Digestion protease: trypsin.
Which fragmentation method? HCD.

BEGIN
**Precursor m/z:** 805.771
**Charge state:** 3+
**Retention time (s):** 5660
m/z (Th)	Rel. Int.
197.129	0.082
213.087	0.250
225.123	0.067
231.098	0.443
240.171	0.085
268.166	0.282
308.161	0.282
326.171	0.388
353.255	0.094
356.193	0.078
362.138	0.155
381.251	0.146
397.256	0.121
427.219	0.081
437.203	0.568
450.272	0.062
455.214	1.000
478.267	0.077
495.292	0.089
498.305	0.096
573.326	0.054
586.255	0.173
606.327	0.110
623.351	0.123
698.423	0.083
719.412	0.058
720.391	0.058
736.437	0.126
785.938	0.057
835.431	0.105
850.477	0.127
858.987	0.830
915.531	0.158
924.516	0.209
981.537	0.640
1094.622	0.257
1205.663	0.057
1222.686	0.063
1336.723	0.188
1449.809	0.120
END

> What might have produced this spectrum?
[-17.0265]-QITEMLPGILNQLGPESLTHLK - very strong, 99%

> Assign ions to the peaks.
197.129 -> a2; 213.087 -> TE-H2O internal; 225.123 -> b2; 231.098 -> TE internal; 268.166 -> LPG internal; 308.161 -> b3-H2O; 326.171 -> b3; 356.193 -> LNQ internal; 362.138 -> TEM internal; 381.251 -> LPGI internal; 397.256 -> y3; 427.219 -> a4; 437.203 -> b4-H2O; 455.214 -> b4; 495.292 -> PGILN internal; 498.305 -> y4; 586.255 -> b5; 623.351 -> PGILNQ internal; 698.423 -> y6; 850.477 -> y16-NH3^2; 858.987 -> y16^2; 915.531 -> y17^2; 924.516 -> y8; 981.537 -> y9; 1094.622 -> y10; 1205.663 -> y11-NH3; 1222.686 -> y11; 1336.723 -> y12; 1449.809 -> y13

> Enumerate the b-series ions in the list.
b2, b3, b4 and b5.